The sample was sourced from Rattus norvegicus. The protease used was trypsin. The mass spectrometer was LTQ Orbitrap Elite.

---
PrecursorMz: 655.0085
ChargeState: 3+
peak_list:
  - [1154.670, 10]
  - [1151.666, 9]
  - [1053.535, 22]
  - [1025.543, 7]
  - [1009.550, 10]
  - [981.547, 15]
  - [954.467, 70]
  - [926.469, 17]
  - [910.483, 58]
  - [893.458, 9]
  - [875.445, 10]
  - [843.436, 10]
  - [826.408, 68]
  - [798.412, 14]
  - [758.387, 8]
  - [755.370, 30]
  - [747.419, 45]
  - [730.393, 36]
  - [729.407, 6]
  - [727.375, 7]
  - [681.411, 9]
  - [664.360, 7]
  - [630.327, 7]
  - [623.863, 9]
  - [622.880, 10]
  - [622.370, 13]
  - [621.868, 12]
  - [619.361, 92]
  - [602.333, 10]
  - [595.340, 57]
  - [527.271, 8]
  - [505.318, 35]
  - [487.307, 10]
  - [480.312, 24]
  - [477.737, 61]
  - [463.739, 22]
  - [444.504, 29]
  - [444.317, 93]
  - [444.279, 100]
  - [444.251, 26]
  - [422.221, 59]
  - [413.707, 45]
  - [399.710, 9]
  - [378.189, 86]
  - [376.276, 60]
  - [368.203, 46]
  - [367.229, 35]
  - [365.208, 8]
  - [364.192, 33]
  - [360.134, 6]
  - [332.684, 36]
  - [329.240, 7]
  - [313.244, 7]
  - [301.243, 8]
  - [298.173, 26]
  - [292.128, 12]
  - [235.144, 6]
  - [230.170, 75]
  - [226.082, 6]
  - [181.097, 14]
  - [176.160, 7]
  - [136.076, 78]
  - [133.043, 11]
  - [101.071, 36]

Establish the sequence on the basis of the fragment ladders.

Precursor record: m/z 655.0085 | charge 3+ | neutral mass 1962.004 Da.

y ladder, starting at 19.018 for water plus a proton, read from the C-terminus:
y1 376.276: +357.258 = K(+229.16)
y2 505.318: +129.042 = E
y3 619.361: +114.043 = N
y4 747.419: +128.058 = Q
y5 910.483: +163.064 = Y
y6 1009.550: +99.067 = V
From the last y ion to the whole peptide (MH+): 953.46 = a stretch that the mass alone does not identify

For the b series, read from the N-terminus and start from a proton (1.007):
b1 367.229: +366.222 = H with the terminal +229.16
b2 480.312: +113.083 = L/I
b3 595.340: +115.028 = D
b4 755.370: +160.030 = C(+57.02)
b5 826.408: +71.038 = A
b6 954.467: +128.059 = Q
b7 1053.535: +99.068 = V

Match = (+229.16)-HIDC(+57.02)AQVYQNEK(+229.16), mass (calc.) = 1962.003 Da. Note that the steps do not separate L from I.

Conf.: almost certain
Marked peaks:
376.276  y1
505.318  y2
619.361  y3
747.419  y4
910.483  y5
1009.550  y6
367.229  b1
480.312  b2
595.340  b3
298.173  b3++
755.370  b4
378.189  b4++
826.408  b5
413.707  b5++
954.467  b6
477.737  b6++
1053.535  b7
527.271  b7++
487.307  y2-H2O
602.333  y3-NH3
729.407  y4-H2O
730.393  y4-NH3
365.208  y4-H2O++
893.458  y5-NH3
727.375  a4
798.412  a5
926.469  a6
1025.543  a7
292.128  internal YQ
360.134  internal C(+57.02)AQ
101.071  imm(Q)
133.043  imm(C(cam))
136.076  imm(Y)
230.170  intact tag